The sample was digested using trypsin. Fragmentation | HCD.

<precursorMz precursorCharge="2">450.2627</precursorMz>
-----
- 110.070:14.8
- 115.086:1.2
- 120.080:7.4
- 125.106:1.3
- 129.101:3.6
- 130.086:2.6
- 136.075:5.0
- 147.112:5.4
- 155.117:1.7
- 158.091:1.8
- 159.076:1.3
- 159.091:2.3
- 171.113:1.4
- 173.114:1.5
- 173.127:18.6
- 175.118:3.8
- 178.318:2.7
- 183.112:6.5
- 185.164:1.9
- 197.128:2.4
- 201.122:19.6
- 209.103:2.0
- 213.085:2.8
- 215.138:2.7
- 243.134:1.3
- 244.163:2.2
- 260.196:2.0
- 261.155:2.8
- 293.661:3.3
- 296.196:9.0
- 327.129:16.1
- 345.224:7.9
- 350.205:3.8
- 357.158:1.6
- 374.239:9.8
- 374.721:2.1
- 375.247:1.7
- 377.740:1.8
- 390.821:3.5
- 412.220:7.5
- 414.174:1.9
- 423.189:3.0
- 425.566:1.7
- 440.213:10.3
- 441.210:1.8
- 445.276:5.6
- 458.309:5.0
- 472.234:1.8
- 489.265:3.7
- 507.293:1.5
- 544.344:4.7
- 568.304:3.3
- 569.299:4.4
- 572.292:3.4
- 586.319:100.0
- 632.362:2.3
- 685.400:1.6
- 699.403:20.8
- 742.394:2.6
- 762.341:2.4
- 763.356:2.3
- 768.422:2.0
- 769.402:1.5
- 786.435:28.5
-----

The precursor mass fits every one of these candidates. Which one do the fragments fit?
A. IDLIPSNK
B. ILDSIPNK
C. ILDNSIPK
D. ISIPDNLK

D, ISIPDNLK.

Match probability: 0.99
Fragment matches: 586.319 (y5+); 786.435 (y7+); 699.403 (y6+); 201.122 (b2+); 173.127 (a2+); 327.129 (internal PDN); 440.213 (internal IPDN); 374.239 (y3+); 296.196 (b3-H2O+); 183.112 (b2-H2O+); 147.112 (y1+); 569.299 (y5-NH3+); 350.205 (y6++); 489.265 (y4+); 129.101 (y1-H2O+); 293.661 (y5++); 568.304 (y5-H2O+); 213.085 (internal PD); 130.086 (y1-NH3+); 768.422 (y7-H2O+); 260.196 (y2+); 472.234 (y4-NH3+); 769.402 (y7-NH3+)